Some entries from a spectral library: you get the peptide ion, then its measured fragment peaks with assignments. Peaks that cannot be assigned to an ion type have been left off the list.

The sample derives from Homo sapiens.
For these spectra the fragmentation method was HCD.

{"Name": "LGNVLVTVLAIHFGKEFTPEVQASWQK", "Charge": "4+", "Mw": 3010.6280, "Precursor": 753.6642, "mz": [120.08,129.10,130.09,147.11,159.09,171.11,257.16,258.14,271.14,285.15,314.21,322.19,356.23,367.20,384.22,454.23,461.25,536.77,548.28,619.32,747.38,846.45,959.98,975.50,1072.54,1208.64,1320.67], "abundance": [14,42,17,24,18,29,13,17,31,100,21,12,48,18,29,13,21,19,34,24,12,22,13,19,89,14,13], "ion": ["Imm-F","y1-18","y1-17","y1","Imm-W","b2","a3","y2-17","GNV internal","b3","LVT internal","AIH internal","a4","b4-17","b4","PEVQ internal","y3","y9^2","y4","y5","y6","y7","y16^2","y8","y9","y21^2","y11"]}
Probability: 0.99

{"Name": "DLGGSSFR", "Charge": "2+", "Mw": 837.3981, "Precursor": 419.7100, "mz": [120.08,158.09,175.12,201.12,229.12,305.16,322.18,392.19,409.22,479.23,496.25,553.27,592.28,593.27,610.29,723.38], "abundance": [10,2,7,94,8,4,1,1,4,1,4,11,6,4,100,1], "ion": ["Imm-F","y1-17","y1","a2","b2","y2-17","y2","y3-17","y3","y4-17","y4","y5","y6-18","y6-17","y6","y7"]}
Probability: 0.90